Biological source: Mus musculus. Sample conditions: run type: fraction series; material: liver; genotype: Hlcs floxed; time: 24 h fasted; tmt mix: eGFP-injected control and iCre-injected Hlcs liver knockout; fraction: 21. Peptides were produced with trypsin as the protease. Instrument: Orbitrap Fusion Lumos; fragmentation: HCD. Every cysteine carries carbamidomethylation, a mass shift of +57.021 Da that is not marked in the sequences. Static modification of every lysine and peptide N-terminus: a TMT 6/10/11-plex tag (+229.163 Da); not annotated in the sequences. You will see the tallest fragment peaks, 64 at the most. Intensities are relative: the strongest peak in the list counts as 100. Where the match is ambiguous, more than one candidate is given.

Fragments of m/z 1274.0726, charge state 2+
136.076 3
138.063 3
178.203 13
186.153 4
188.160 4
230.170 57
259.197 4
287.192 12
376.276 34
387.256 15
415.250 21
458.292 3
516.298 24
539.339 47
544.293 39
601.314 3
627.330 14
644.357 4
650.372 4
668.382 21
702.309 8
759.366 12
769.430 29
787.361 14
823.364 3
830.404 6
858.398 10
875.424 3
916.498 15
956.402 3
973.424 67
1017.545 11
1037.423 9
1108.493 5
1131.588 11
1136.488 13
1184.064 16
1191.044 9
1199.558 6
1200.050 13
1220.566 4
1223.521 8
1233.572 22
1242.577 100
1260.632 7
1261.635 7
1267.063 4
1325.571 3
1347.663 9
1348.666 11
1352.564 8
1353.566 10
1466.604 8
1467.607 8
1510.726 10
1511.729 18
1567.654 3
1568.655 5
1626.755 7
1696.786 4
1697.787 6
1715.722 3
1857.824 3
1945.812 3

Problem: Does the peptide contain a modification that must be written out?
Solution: Reportable modification: yes; oxidation on M4.

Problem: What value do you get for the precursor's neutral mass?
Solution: 2546.131 Da. Working: subtract the proton mass 1.00728 from the m/z, then multiply by 2.

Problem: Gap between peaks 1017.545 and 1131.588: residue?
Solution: Here the gap is 114.043, a match for asparagine (N) with its residue mass of 114.043.

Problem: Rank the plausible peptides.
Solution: GQEM(ox)CADYSENTFTEYK (confident, 99%)

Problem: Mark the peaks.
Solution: immonium Y (136.076); tag ion (230.170); a1 (259.197); b1 (287.192); y1 (376.276); a2 (387.256); b2 (415.250); a3 (516.298); y2 (539.339); b3 (544.293); b4-CH4SO (627.330); y3-H2O (650.372); y3 (668.382); y4 (769.430); b5-CH4SO (787.361); b6-CH4SO (858.398); y5 (916.498); b7-CH4SO (973.424); y6 (1017.545); b7 (1037.423); y7 (1131.588); b8-CH4SO (1136.488); b9-CH4SO (1223.521); y8 (1260.632); y8 M+1 (1261.635); y9 (1347.663); y9 M+1 (1348.666); b10-CH4SO (1352.564); b10-CH4SO M+1 (1353.566); b11-CH4SO (1466.604); b11-CH4SO M+1 (1467.607); y10 (1510.726); y10 M+1 (1511.729); b12-CH4SO (1567.654); b12-CH4SO M+1 (1568.655); y12 (1696.786); y12 M+1 (1697.787)

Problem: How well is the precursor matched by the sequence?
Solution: The error is -1.6 ppm, given a calculated m/z of 1274.0746.

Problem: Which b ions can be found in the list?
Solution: b1, b2, b3 and b7.

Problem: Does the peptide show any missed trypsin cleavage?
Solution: The peptide contains none.

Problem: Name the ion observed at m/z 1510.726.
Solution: m/z 1510.726 is identified as y10, representing the last 10 residues (YSENTFTEYK), charge 1+.